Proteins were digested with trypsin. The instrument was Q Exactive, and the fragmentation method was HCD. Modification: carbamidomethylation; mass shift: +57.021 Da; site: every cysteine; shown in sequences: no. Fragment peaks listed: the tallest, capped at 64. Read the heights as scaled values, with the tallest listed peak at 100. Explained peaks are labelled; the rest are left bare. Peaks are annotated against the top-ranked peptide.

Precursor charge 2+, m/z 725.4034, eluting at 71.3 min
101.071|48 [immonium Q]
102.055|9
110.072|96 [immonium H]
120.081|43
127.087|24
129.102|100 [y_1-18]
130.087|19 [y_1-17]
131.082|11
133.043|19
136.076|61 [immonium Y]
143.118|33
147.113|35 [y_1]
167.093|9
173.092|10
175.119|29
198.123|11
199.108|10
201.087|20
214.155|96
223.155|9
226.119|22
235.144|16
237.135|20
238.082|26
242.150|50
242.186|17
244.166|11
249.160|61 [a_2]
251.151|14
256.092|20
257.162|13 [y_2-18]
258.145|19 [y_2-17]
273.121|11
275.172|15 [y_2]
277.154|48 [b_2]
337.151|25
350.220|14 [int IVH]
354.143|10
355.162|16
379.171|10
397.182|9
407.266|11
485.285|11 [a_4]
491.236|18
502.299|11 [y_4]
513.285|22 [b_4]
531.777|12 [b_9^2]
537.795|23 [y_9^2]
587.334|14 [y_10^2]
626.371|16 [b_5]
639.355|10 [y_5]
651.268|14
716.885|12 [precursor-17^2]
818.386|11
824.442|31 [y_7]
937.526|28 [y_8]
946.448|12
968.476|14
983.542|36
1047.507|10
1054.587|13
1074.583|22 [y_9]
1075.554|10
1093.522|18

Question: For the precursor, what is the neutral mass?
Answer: The calculation (m/z − 1.00728) × 2 returns 1448.792 Da.

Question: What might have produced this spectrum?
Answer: YIVHLGQHNLQK
Posterior probability: 0.99

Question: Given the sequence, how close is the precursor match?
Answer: The calculated m/z equals 725.4017; accordingly, the error equals +2.4 ppm.

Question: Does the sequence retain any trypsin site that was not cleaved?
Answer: None were missed.

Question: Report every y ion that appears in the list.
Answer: y1, y2, y4, y5, y7, y8, y9 and y10.

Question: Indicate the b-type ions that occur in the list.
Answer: b2, b4, b5 and b9.